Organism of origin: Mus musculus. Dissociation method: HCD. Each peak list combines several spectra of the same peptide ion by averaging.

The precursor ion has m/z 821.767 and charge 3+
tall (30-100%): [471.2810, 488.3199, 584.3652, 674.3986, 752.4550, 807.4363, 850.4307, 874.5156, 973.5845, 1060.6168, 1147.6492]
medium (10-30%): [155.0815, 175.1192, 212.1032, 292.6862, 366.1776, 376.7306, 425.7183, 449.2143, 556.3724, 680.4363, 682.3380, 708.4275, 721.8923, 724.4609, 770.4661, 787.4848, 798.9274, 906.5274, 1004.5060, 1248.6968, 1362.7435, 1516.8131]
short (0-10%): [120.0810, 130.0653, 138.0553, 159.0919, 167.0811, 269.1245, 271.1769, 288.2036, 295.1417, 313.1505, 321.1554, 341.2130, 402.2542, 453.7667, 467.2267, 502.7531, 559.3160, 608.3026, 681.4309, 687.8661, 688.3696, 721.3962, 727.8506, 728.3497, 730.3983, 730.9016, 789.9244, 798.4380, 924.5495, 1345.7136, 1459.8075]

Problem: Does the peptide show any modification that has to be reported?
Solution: Yes, the peptide carries an iTRAQ 4-plex tag on the N-terminus and phosphorylation on S3.

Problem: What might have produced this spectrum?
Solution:
1. [+144.1021]-RTS[+79.9663]LPAPGPNTSSVSLWSILR [high, 90%]
2. [+144.1021]-RT[+79.9663]SLPAPGPNTSSVSLWSILR [very low, 10%]

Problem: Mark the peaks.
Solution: 155.0815 PG internal, 159.0919 immonium W, 175.1192 y(1), 212.1032 PN internal, 269.1245 GPN internal, 271.1769 y(2)-NH3, 288.2036 y(2), 292.6862 b(4)-H3PO4 2+, 295.1417 PNT-H2O internal, 313.1505 PNT internal, 341.2130 b(5)-H3PO4 2+, 366.1776 PGPN internal, 376.7306 b(6)-H3PO4 2+, 402.2542 b(2), 425.7183 b(6) 2+, 453.7667 b(8)-H3PO4 2+, 467.2267 PGPNT internal, 471.2810 b(3)-H3PO4, 488.3199 y(4), 502.7531 b(8) 2+, 559.3160 b(10)-H3PO4 2+, 584.3652 b(4)-H3PO4, 608.3026 b(10) 2+, 674.3986 y(5), 682.3380 b(4), 721.3962 y(13)-H2O 2+, 721.8923 y(13)-NH3 2+, 730.3983 y(13) 2+, 730.9016 y(13) 2+ isotope, 752.4550 b(6)-H3PO4, 787.4848 y(6), 789.9244 b(15)-H3PO4 2+, 798.4380 y(15)-H2O 2+, 798.9274 y(15)-NH3 2+, 807.4363 y(15) 2+, 850.4307 b(6), 874.5156 y(7), 906.5274 b(8)-H3PO4, 973.5845 y(8), 1004.5060 b(8), 1060.6168 y(9), 1147.6492 y(10), 1248.6968 y(11), 1345.7136 y(12)-NH3, 1362.7435 y(12), 1516.8131 y(14)

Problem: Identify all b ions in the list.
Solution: b2, b4, b6, b8 and b10.

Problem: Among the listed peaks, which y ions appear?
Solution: y1, y2, y4, y5, y6, y7, y8, y9, y10, y11, y12, y13, y14 and y15.

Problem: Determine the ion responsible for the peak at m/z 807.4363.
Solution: m/z 807.4363 is identified as y(15) 2+, representing the last 15 residues (PGPNTSSVSLWSILR), charge 2+.